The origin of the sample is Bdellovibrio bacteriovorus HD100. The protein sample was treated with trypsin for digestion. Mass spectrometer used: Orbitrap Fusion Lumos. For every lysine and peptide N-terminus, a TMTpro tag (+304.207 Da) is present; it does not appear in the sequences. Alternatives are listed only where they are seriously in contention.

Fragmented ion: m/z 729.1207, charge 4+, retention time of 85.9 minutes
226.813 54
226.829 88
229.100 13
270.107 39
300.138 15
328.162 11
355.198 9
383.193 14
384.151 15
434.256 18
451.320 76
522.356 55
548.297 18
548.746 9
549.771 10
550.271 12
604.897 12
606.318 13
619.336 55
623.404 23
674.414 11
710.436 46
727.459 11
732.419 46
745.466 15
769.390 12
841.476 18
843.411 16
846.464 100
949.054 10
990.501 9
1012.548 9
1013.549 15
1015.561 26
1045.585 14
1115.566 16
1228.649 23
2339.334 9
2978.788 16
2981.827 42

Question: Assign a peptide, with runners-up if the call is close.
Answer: ENALNPGDLPMAWGNGMMSTAK (99%)

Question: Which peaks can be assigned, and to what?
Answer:
451.320 y1
522.356 y2
623.404 y3
710.436 y4
841.476 y5
843.411 y13++
434.256 b1
548.297 b2
619.336 b3
732.419 b4
846.464 b5
1115.566 b8
1228.649 b9
229.100 internal-PM
270.107 internal-PGD
300.138 internal-PMA
383.193 internal-PGDL
384.151 internal-NPGD

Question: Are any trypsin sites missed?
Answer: Zero missed sites.